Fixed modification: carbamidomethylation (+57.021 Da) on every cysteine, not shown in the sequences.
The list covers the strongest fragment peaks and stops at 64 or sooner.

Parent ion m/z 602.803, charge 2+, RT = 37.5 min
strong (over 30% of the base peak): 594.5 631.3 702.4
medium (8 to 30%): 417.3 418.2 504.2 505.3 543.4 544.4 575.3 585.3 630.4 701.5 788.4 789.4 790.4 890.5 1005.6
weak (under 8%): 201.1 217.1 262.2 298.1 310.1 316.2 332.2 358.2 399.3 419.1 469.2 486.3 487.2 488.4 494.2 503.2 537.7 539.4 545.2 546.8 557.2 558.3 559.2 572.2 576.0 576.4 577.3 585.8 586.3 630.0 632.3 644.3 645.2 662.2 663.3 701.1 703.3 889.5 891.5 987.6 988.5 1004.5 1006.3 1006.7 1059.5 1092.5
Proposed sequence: LSDTSASPDLAK
Reliability: 0.99
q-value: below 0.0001
Organism: Prymnesium parvum
Measured neutral mass: 1203.591 Da
Order taken from the database: L1-S2, P8-K12
Peak identities: 298.1: b_3-18, 316.2: b_3, 399.3: b_4-18, 417.3: b_4, 486.3: b_5-18, 504.2: b_5, 543.4: y_5, 557.2: b_6-18, 575.3: b_6, 630.4: y_6, 644.3: b_7-18, 701.5: y_7, 788.4: y_8, 889.5: y_9, 1004.5: y_10

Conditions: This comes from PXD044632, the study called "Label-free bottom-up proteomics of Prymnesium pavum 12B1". Organism(s): Prymnesium parvum. Sample details: strain: 12B1; material: lyophilized cell pellet; extract: tryptic peptides (urea/SDS lysate). The peptides result from digestion with trypsin. Acquisition details: instrument Orbitrap Fusion, fragmentation CID. Fragment masses are of low resolution, good to about 0.5 m/z.